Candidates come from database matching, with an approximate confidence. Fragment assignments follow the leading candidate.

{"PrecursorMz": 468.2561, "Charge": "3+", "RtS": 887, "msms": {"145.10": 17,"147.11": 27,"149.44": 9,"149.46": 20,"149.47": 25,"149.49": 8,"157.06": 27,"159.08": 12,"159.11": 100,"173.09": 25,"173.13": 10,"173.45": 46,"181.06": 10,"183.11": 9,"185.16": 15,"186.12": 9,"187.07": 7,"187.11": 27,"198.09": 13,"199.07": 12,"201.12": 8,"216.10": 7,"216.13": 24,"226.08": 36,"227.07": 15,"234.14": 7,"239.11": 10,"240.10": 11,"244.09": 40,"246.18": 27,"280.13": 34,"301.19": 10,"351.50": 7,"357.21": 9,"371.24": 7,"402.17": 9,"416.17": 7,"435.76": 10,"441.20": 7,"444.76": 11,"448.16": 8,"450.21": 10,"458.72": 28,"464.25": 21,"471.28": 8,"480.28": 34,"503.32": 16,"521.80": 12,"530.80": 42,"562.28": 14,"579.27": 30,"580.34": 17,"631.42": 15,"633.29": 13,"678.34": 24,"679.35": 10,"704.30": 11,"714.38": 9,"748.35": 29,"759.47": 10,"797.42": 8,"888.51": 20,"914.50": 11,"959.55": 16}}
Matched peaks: 147.11 is y1 +K, 246.18 is y2 +V, 503.32 is y4 +KE, 631.42 is y5 +K, 759.47 is y6 +Q, 888.51 is y7 +E, 444.76 is y7^2, 959.55 is y8 +A, 480.28 is y8^2, 530.80 is y9^2 +T, 580.34 is y10^2 +V, 244.09 is b2 +[Acetyl]-SN, 357.21 is y3-H2O, 371.24 is y6-H2O^2, 435.76 is y7-H2O^2, 471.28 is y8-H2O^2, 521.80 is y9-H2O^2, 226.08 is b2-H2O, 227.07 is b2-NH3, 216.10 is a2
Shortlist:
- [Acetyl]-SNVTAEQKKEVK	very high
Mods: acetylation on the N-terminus; Formula: C59H103N17O22; Monoisotopic mass: 1401.7464 Da; Error: +0.1 ppm; Cleavages seen: 9 of 11; Observed mass: 1401.746 Da

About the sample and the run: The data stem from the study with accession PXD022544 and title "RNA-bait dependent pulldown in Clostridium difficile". The biological material was derived from Clostridioides difficile 630. The proteins were cleaved with trypsin. Note that the data were acquired on Orbitrap Fusion with HCD fragmentation.